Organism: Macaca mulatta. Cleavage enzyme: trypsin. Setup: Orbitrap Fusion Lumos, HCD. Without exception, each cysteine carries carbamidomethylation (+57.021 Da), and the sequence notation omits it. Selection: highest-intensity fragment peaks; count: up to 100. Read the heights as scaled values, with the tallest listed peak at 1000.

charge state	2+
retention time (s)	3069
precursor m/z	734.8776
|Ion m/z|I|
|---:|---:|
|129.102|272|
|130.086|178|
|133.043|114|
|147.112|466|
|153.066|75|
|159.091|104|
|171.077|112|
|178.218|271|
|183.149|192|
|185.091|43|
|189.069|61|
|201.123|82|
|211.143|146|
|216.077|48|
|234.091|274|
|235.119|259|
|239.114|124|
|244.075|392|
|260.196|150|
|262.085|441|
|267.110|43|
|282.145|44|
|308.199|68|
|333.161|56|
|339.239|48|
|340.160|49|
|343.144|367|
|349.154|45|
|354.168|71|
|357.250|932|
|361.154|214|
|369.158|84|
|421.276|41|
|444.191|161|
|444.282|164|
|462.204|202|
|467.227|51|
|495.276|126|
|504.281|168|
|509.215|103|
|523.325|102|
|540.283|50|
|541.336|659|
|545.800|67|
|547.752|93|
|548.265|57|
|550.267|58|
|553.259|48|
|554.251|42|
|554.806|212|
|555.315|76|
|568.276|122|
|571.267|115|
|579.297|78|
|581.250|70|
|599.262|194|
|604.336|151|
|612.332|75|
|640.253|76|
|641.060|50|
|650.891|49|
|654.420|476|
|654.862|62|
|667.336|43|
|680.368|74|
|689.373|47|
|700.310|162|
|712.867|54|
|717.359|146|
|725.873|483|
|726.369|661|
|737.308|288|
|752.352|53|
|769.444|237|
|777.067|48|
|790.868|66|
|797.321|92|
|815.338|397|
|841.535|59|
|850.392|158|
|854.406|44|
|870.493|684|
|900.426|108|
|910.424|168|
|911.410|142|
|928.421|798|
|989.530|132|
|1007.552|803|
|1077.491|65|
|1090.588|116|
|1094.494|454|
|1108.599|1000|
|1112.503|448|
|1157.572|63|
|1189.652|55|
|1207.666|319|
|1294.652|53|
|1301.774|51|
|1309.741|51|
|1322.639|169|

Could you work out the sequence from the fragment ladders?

Neutral mass 1467.741 Da (precursor m/z 734.8776, 2+).

y fragments, read from the C-terminus, starting with one water and one proton (19.018):
y1 147.112: +128.094 = K
y2 260.196: +113.084 = L/I
y3 357.250: +97.054 = P
y4 444.282: +87.032 = S
y5 541.336: +97.054 = P
y6 654.420: +113.084 = L/I
y7 769.444: +115.024 = D
y8 870.493: +101.049 = T
y9 1007.552: +137.059 = H
y10 1108.599: +101.047 = T
y11 1207.666: +99.067 = V
Remaining mass between the last y ion and MH+: 261.08 = a mass that would fit C(+57.02) + T, or M(+15.99) + N

The b-ion series, read from the N-terminus, with a start of 1.007 (one proton):
b2 262.085: +261.078 = a mass that would fit C(+57.02) + T, or M(+15.99) + N
b3 361.154: +99.069 = V
b4 462.204: +101.050 = T
b5 599.262: +137.058 = H
b6 700.310: +101.048 = T
b7 815.338: +115.028 = D
b8 928.421: +113.083 = L/I
b10 1112.503: +184.082 = a mass that would fit P + S
b12 1322.639: +210.136 = a mass that would fit L/I + P
Spacing between the final b ion and MH+ minus water: 128.10 = K

These steps get as far as [gap 261.078]VTHTDLPSPLK, leaving the gaps open. Leu and Ile weigh the same, so both are written L.

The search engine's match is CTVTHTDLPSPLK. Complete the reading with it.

The gap of 261.078 is C[Carbamidomethyl]T, calculated 261.078.
Whole peptide: calculated 1467.739 Da, measured 1467.741.

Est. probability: 0.99
Assigned peaks: y1-H2O (129.10), y1-NH3 (130.09), a1 (133.04), y1 (147.11), int. LP-CO (183.15), int. PS (185.09), int. TV (201.12), int. LP (211.14), a2 (234.09), int. TH (239.11), b2-H2O (244.08), y2 (260.20), b2 (262.09), int. PSP (282.15), a3 (333.16), y3-H2O (339.24), int. THT (340.16), b3-H2O (343.14), y3 (357.25), b3 (361.15), b4-H2O (444.19), y4 (444.28), b4 (462.20), int. HTDL (467.23), y9-H2O++ (495.28), y9++ (504.28), y5-H2O (523.33), y5 (541.34), y10-H2O++ (545.80), b10-H2O++ (547.75), y10++ (554.81), a5 (571.27), b5-H2O (581.25), b5 (599.26), y11++ (604.34), y6 (654.42), y12++ (654.86), b6 (700.31), precursor-H2O++ (725.87), precursor-NH3++ (726.37), y7 (769.44), b7-H2O (797.32), b7 (815.34), y8 (870.49), a8 (900.43), b8 (928.42), y9-H2O (989.53), y9 (1007.55), y10-H2O (1090.59), b10-H2O (1094.49), y10 (1108.60), b10 (1112.50), y11-H2O (1189.65), y11 (1207.67), a12 (1294.65), b12 (1322.64)
Probably co-isolated: HPHEPHEHGRPPPPDKRDHLHGPPLPQGTPPLLPMSCSR/6 at m/z 735.54, with b2 (235.12), y4 (509.22), y5 (640.25), y6 (737.31), y7 (850.39)